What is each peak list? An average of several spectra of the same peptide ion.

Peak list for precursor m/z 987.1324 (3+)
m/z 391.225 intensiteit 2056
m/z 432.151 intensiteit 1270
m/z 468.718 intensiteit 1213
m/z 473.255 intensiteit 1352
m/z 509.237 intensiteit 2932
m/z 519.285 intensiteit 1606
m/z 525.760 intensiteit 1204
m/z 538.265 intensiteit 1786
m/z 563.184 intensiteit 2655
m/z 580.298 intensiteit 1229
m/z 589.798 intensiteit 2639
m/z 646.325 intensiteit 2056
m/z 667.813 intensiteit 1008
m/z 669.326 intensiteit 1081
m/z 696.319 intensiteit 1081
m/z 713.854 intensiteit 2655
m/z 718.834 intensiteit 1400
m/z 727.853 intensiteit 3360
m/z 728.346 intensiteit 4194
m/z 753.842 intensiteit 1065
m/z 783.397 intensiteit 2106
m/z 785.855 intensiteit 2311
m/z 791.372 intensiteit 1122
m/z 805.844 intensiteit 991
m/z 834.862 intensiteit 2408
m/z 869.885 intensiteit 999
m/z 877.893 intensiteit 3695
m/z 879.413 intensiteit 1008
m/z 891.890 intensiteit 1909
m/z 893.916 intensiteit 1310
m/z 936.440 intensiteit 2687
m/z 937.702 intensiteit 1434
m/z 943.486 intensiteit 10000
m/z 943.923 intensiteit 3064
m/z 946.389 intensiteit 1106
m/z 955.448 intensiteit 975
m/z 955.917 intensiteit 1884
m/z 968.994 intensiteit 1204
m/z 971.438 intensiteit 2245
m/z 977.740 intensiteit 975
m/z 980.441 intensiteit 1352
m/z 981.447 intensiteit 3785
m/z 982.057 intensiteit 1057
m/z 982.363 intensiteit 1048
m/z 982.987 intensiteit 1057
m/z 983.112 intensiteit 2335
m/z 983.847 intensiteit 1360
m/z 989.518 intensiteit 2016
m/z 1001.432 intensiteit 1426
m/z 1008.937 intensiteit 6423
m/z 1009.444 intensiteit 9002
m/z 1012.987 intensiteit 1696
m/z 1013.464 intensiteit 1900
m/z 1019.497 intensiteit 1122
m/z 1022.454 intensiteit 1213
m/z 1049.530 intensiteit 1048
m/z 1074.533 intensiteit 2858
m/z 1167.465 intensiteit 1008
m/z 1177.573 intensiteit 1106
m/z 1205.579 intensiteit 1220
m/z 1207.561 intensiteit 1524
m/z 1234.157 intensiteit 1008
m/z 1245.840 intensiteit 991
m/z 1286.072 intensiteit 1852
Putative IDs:
1. SNHAVAEQVLQNYN[Deamidated]GQMMPNVNQPFK (80%)
2. SNHAVAEQVLQNYNGQ[Deamidated]MMPNVNQPFK (10%)
Localization is not certain.
Marked peaks for the leading candidate: {"391.225": "y_3", "519.285": "y_4", "943.486": "y_8", "1074.533": "y_9", "1205.579": "y_10", "834.862": "y_14++", "891.890": "y_15++", "955.917": "y_16++", "509.237": "b_5", "580.298": "b_6", "936.440": "b_9", "468.718": "b_9++", "1049.530": "b_10", "1177.573": "b_11", "646.325": "b_12++", "727.853": "b_13++", "877.893": "b_16++", "1008.937": "b_18++", "718.834": "b_13-H2O++", "981.447": "precursor-NH3+++", "432.151": "internal N[Deamidated]GQM", "728.346": "b_13++ iso1", "1009.444": "b_18++ iso1"}

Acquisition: Source species: Zea mays. Peptide fragmentation: CID.